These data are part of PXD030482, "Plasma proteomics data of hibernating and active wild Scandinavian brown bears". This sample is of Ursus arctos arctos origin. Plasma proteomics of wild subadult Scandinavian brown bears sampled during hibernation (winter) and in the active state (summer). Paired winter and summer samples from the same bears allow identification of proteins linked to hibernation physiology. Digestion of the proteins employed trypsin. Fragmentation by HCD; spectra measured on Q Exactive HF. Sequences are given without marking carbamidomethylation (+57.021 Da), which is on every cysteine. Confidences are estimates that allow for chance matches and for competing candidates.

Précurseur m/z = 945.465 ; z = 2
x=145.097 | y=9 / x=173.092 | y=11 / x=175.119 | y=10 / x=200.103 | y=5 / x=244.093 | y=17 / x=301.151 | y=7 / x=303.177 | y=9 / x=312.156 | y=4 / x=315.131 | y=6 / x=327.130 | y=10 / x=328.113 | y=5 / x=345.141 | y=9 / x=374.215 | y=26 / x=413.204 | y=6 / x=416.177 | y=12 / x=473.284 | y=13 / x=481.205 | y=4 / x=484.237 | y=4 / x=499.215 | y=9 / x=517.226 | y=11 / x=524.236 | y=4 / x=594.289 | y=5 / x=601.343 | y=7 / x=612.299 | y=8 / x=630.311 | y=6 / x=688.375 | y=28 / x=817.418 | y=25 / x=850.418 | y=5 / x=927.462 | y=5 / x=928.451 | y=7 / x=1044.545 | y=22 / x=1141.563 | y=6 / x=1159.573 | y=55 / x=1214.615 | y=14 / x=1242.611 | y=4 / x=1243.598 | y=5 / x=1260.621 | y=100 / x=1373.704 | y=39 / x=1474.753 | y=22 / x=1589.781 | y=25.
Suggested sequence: TAQDTLTS(fo)VQESQVAQR, high
Molecular formula: C76H128N24O32; Bonds covered: 14 of 16; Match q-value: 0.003; Source protein: Apolipoprotein C-III (APOC3, A0A452S109); Position in protein: 42-58; Residues whose order the peaks leave open: T1-A2, V9-Q10
Peak assignments: y1 = 175.119; y2 = 303.177; y3 = 374.215; y4 = 473.284; y5 = 601.343; y6 = 688.375; y7 = 817.418; y9 = 1044.545; y10 = 1159.573; y11 = 1260.621; y12 = 1373.704; y13 = 1474.753; y14 = 1589.781; b2 = 173.092; b3 = 301.151; b4 = 416.177; b5 = 517.226; b6 = 630.311; y8-H2O = 927.462; y8-NH3 = 928.451; y10-H2O = 1141.563; y11-H2O = 1242.611; y11-NH3 = 1243.598; y15-H2O(2+) = 850.418; b5-H2O = 499.215; b6-H2O = 612.299; a2 = 145.097; int AQ = 200.103; int QD = 244.093; int AQD = 315.131; int QDT-H2O = 327.130; int QDT = 345.141